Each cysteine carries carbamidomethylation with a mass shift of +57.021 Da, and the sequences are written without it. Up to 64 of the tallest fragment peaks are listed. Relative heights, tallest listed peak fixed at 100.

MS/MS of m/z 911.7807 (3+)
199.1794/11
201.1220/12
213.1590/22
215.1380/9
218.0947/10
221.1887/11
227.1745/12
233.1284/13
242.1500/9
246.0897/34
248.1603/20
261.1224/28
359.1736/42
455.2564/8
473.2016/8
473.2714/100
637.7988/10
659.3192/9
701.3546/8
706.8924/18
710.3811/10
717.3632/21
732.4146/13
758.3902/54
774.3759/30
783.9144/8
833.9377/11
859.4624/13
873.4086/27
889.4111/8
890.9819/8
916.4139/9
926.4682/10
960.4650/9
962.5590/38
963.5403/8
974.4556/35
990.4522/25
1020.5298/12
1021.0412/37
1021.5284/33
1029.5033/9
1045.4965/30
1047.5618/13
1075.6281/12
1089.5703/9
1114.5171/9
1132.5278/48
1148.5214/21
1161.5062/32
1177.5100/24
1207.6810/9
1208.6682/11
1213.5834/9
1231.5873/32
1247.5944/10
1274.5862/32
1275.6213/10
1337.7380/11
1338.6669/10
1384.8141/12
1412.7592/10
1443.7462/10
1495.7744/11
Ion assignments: 199.1794 (IL-CO internal) | 213.1590 (LV internal) | 215.1380 (IT internal) | 218.0947 (a2+) | 227.1745 (IL internal) | 242.1500 (GAI internal) | 246.0897 (b2+) | 248.1603 (y2+) | 359.1736 (b3+) | 455.2564 (y4-H2O+) | 473.2714 (y4+) | 659.3192 (b7+) | 701.3546 (y6+) | 758.3902 (y7+) | 833.9377 (y17-H2O++) | 873.4086 (y8+) | 916.4139 (b9-H2O+) | 974.4556 (y9+) | 1029.5033 (y20-NH3++) | 1045.4965 (y10+) | 1114.5171 (y11-H2O+) | 1132.5278 (y11+) | 1177.5100 (b12+) | 1213.5834 (y12-H2O+) | 1231.5873 (y12+) | 1443.7462 (y14+)
Candidates, best first:
* NMITGAAQM[+15.9949]DGAILVVSATDGPMPQTK: 0.99
PTMs: oxidation on M9
Theoretical neutral mass: 2732.3183 Da
Precursor mass error: +0.7 ppm
Matched intensity: 50%
Backbone bonds with an ion: 14 of 26
Protein: Elongation factor Tu (tuf, Q0RRS3)
Organism: Frankia alni
Neutral mass: 2732.320 Da
Order not fixed by the main ion series: N1-M2, T4-A7, Q8-A12, L14-V15, P22-M23, P24-Q25, T26-K27

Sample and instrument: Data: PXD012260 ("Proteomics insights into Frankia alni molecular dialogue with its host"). Organism of origin: Frankia alni ACN14a. Recorded for this sample: strain: ACN14a. Digest: trypsin. Data acquired on Q Exactive.